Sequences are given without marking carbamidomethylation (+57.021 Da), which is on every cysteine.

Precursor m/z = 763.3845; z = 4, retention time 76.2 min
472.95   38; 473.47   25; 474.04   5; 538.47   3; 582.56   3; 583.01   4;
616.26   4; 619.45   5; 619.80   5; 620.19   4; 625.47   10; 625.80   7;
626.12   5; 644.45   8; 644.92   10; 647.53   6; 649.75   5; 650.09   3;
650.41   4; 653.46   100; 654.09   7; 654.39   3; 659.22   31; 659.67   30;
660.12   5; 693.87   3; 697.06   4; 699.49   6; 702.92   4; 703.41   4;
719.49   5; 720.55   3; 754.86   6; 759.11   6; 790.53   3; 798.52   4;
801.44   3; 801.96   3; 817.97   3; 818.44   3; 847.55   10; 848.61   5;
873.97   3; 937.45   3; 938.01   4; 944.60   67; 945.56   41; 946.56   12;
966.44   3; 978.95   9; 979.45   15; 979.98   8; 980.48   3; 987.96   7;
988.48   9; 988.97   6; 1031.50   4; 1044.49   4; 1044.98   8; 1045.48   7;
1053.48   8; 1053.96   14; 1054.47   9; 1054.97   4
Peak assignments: y7 at 719.49, y8 +A at 790.53, y9 +G at 847.55, y10 +P at 944.60, y10²⁺ at 472.95, b18³⁺ at 625.47, b19³⁺ +T at 659.22, b20²⁺ +M at 1053.96, b19-H2O²⁺ at 978.95, b20-NH3²⁺ or b20-H2O²⁺ at 1044.98, y9+i at 848.61, y10+i at 945.56
Possible peptides:
  FSSHTEAQAAIHALHGSQTMPGASSSLVVK as its M+1 isotope (70%)
  FSSHTEAQ[Deamidated]AAIHALHGSQTMPGASSSLVVK (15%)
  something unlisted (15%)
The extra dalton could be deamidation or an isotope peak.
Protein match: CUGBP Elav-like family member 5 (CELF5, Q8N6W0)
Residues: 181-210
Measured neutral mass: 3049.509 Da (M+1 peak)

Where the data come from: Sample organism: Homo sapiens. The sample was digested using trypsin. Instrument used: Orbitrap Fusion Lumos. Fragmentation used: HCD. Expect fragment mass errors of up to 0.5 m/z.